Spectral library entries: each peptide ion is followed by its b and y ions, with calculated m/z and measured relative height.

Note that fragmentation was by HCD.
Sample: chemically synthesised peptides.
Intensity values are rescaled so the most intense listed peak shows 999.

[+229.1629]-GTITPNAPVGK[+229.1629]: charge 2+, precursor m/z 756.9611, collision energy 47
287.192|330 = b1
376.276|200 = y1
388.239|999 = b2
433.297|460 = y2
501.323|460 = b3
532.366|90 = y3
602.371|350 = b4
629.418|430 = y4
700.456|100 = y5
813.467|130 = b6
884.504|40 = b7
911.551|100 = y7

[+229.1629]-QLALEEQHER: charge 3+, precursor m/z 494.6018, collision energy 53
175.119|230 = y1
304.162|100 = y2
358.229|999 = b1
441.220|70 = y3
471.313|509 = b2
542.350|280 = b3
569.279|30 = y4
655.434|40 = b4
698.322|20 = y5
784.477|10 = b5
827.364|10 = y6

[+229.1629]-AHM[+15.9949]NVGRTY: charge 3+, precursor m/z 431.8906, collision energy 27
182.081|50 = y1
219.637|380 = b2^2
283.129|50 = y2
293.154|400 = b3^2
298.164|20 = y5^2
301.207|180 = b1
350.176|400 = b4^2
399.710|150 = b5^2
428.221|90 = b6^2
428.703|120 = y7^2
438.266|959 = b2
496.251|999 = y4
585.302|40 = b3
595.320|470 = y5
699.345|30 = b4
709.363|719 = y6
856.398|70 = y7

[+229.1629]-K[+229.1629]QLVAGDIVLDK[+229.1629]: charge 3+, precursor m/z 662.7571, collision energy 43
294.218|100 = b1^2
358.247|430 = b2^2
376.276|539 = y1
414.789|480 = b3^2
464.323|290 = b4^2
491.303|230 = y2
499.842|110 = b5^2
528.352|70 = b6^2
585.866|999 = b7^2
587.428|70 = b1
604.387|230 = y3
642.408|80 = b8^2
691.942|20 = b9^2
703.455|120 = y4
715.487|60 = b2
816.539|40 = y5
828.571|40 = b3
927.639|30 = b4
988.588|30 = y7
998.676|10 = b5
1059.625|40 = y8
1170.725|80 = b7

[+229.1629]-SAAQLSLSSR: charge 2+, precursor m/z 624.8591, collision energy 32
175.119|929 = y1
262.151|190 = y2
317.202|619 = b1
349.183|160 = y3
388.239|519 = b2
459.276|480 = b3
462.267|130 = y4
549.299|310 = y5
587.335|999 = b4
662.383|300 = y6
700.419|659 = b5
787.451|769 = b6
790.442|280 = y7
861.479|430 = y8
900.535|370 = b7
932.516|519 = y9
987.567|300 = b8
1074.599|230 = b9

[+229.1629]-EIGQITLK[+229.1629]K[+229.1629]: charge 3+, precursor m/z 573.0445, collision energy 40
359.213|999 = b1
367.270|57 = y2^2
376.276|565 = y1
423.812|132 = y3^2
472.297|358 = b2
474.336|207 = y4^2
529.318|283 = b3
530.878|151 = y5^2
594.908|75 = y6^2
623.418|434 = y7^2
657.377|641 = b4
671.429|132 = b8^2
679.960|415 = y8^2
733.534|189 = y2
770.461|320 = b5
846.618|132 = y3
871.509|207 = b6
947.665|339 = y4
984.593|132 = b7
1060.749|132 = y5
1245.829|94 = y7

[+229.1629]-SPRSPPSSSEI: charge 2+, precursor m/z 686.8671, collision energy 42
132.102|210 = y1
261.145|64 = y2
317.202|806 = b1
377.724|81 = b5^2
426.250|161 = b6^2
469.766|274 = b7^2
513.282|306 = b8^2
556.799|290 = b9^2
570.356|306 = b3
619.293|129 = y6
621.320|806 = b10^2
657.388|226 = b4
716.346|999 = y7
803.378|64 = y8
1025.558|64 = b8
1056.532|516 = y10
1112.590|48 = b9

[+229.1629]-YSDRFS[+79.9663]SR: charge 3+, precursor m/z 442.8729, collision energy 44
175.119|999 = y1
262.151|380 = y2
376.200|380 = b4^2
393.234|619 = b1
449.735|30 = b5^2
480.266|380 = b2
595.292|709 = b3

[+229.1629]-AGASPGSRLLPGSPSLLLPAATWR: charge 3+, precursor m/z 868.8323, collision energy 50
175.119|659 = y1
301.207|350 = b1
358.229|370 = b2
361.198|160 = y2
429.266|659 = b3
457.256|210 = b8^2
462.246|70 = y3
513.798|50 = b9^2
516.298|999 = b4
533.283|90 = y4
570.340|130 = b10^2
604.320|70 = y5
618.867|20 = b11^2
647.377|100 = b12^2
656.375|30 = y12^2
670.372|200 = b6
690.893|170 = b13^2
701.373|350 = y6
739.420|50 = b14^2
757.404|140 = b7
782.936|250 = b15^2
814.457|110 = y7
839.478|110 = b16^2
913.505|30 = b8
924.546|30 = y17^2
927.541|90 = y8
996.573|10 = y19^2
1036.607|20 = b20^2
1040.625|40 = y9
1122.649|120 = b22^2
1127.657|40 = y10
1139.673|40 = b10
1224.710|90 = y11
1368.763|30 = y13
1380.780|60 = b13
1465.816|100 = y14
1691.984|20 = y16

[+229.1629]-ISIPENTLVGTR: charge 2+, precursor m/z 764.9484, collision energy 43
175.119|320 = y1
276.167|50 = y2
333.188|100 = y3
343.254|500 = b1
430.286|999 = b2
432.257|90 = y4
543.370|549 = b3
545.341|80 = y5
646.388|50 = y6
760.431|180 = y7
769.466|150 = b5
883.509|110 = b6
889.474|30 = y8
984.556|80 = b7
986.527|410 = y9
1097.640|20 = b8
1099.611|60 = y10
1186.643|220 = y11

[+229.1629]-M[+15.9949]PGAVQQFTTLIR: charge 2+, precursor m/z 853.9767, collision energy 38
175.119|519 = y1
288.203|80 = y2
377.206|559 = b1
401.287|80 = y3
502.335|80 = y4
531.280|30 = b3
602.317|110 = b4
603.382|80 = y5
665.878|160 = y12^2
701.385|130 = b5
750.451|110 = y6
829.444|90 = b6
878.509|140 = y7
957.503|60 = b7
1006.568|210 = y8
1105.636|110 = y9
1176.674|80 = y10
1233.695|100 = y11
1330.748|999 = y12

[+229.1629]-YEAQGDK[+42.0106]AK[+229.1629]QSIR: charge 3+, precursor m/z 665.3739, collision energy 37
175.119|539 = y1
288.203|70 = y2
375.235|80 = y3
393.234|240 = b1
430.779|30 = y5^2
466.298|40 = y6^2
503.294|80 = y4
522.276|300 = b2
532.267|20 = b7^2
551.351|999 = y7^2
593.313|160 = b3
608.864|40 = y8^2
637.375|70 = y9^2
701.404|60 = y10^2
721.372|110 = b4
736.923|120 = y11^2
746.414|110 = b9^2
778.393|40 = b5
801.444|80 = y12^2
810.443|50 = b10^2
853.959|70 = b11^2
860.552|20 = y5
893.420|320 = b6
931.589|30 = y6
1063.526|20 = b7
1101.694|20 = y7
1134.563|20 = b8
1273.743|20 = y9

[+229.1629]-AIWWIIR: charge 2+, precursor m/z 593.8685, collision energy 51
175.119|639 = y1
288.203|100 = y2
301.207|949 = b1
401.287|50 = y3
414.291|999 = b2
587.366|30 = y4
600.371|360 = b3
773.446|10 = y5
786.450|30 = b4